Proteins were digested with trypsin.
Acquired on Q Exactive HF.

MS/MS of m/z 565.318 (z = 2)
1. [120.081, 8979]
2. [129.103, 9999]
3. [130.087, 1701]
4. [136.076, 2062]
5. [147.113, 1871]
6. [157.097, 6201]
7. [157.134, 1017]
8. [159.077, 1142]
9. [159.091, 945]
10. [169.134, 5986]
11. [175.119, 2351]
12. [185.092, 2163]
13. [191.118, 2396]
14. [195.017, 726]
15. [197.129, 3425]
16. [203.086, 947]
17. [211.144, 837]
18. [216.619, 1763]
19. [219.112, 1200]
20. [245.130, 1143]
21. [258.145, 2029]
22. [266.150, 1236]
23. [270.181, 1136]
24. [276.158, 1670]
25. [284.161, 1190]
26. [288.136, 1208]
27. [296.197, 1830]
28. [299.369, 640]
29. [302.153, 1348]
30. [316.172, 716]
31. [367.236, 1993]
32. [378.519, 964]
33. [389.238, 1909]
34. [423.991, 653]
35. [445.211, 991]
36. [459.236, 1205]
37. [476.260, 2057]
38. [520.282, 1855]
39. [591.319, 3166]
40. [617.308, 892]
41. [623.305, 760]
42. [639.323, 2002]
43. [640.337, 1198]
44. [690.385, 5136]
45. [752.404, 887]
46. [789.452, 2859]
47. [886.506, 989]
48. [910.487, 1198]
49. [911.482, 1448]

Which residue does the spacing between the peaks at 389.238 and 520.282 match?
The difference is 131.044, which corresponds to methionine (M), residue mass 131.040.

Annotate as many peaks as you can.
129.10 (a(2)+), 130.09 (y(1)-NH3+), 147.11 (y(1)+), 157.10 (b(2)+), 258.15 (y(2)-H2O+), 266.15 (VSP-H2O internal), 270.18 (VVA internal), 276.16 (y(2)+), 284.16 (VSP internal), 296.20 (PVV internal), 302.15 (VAM internal), 367.24 (PVVA internal), 389.24 (y(3)+), 445.21 (AMLE internal), 520.28 (y(4)+), 591.32 (y(5)+), 690.39 (y(6)+), 789.45 (y(7)+), 886.51 (y(8)+)

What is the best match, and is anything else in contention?
GVSPVVAMLEK (prob. 99%)